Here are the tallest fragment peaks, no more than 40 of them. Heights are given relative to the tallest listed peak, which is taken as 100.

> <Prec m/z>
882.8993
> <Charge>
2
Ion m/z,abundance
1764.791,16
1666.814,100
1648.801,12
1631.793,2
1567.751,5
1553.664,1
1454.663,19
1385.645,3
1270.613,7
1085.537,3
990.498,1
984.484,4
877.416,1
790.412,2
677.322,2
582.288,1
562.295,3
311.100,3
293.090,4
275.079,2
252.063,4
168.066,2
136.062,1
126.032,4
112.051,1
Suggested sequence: VLS[Phospho]DGGATGHIDNSVSR (99%)
Modified residues: phosphorylation on S3
Formula: C68H114N23O30P
Calculated monoisotopic mass: 1763.7840 Da
Explained intensity: 34%
Bonds covered: 7 of 16
From protein: Uncharacterized protein (A0A913WR38)
Residues: 224-240
Species: Exaiptasia diaphana
Precursor neutral mass: 1763.784 Da
Peak labels:
  562.295 y5+
  582.288 b7-H3PO4+
  677.322 y6+
  790.412 y7+
  877.416 b10-H3PO4+
  984.484 y9+
  990.498 b11-H3PO4+
  1085.537 y10+
  1270.613 y13+
  1385.645 y14+
  1454.663 y15-H3PO4+
  1567.751 y16-H3PO4+
  1764.791 prec+

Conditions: Sample: Exaiptasia diaphana. Sample conditions: material: whole anemones; extract: TiO2 phosphopeptide enrichment after high pH fractionation. The peptides come from proteins digested with trypsin. The peak lists were processed by MaxQuant, which moves fragments of known charge to their 1+ m/z.